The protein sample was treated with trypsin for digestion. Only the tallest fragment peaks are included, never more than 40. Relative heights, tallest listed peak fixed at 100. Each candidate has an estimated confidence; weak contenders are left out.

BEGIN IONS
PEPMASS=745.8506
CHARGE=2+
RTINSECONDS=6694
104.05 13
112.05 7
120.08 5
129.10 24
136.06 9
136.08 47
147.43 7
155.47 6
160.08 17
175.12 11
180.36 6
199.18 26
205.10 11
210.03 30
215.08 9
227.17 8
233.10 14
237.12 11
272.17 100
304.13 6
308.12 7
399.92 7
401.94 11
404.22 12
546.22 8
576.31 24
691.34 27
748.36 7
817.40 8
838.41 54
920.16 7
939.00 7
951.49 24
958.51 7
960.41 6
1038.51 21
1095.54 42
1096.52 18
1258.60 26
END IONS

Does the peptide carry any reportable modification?
Modifications to report: none.

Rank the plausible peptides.
MTYGSLFDATQTR
Assignment confidence: confident

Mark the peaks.
104.05 imm. M; 120.08 imm. F; 136.08 imm. Y; 175.12 y1; 205.10 a2; 215.08 b2-H2O; 233.10 b2; 308.12 internal YGS; 404.22 y3; 576.31 y5; 691.34 y6; 838.41 y7; 951.49 y8; 1038.51 y9; 1095.54 y10; 1258.60 y11

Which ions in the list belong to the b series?
b2.

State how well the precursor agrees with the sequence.
Error -0.3 ppm vs. calculated m/z 745.8508.

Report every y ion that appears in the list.
y1, y3, y5, y6, y7, y8, y9, y10 and y11.

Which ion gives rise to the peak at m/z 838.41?
The peak at m/z 838.41 belongs to y7, i.e. the last 7 residues (FDATQTR), charge 1+.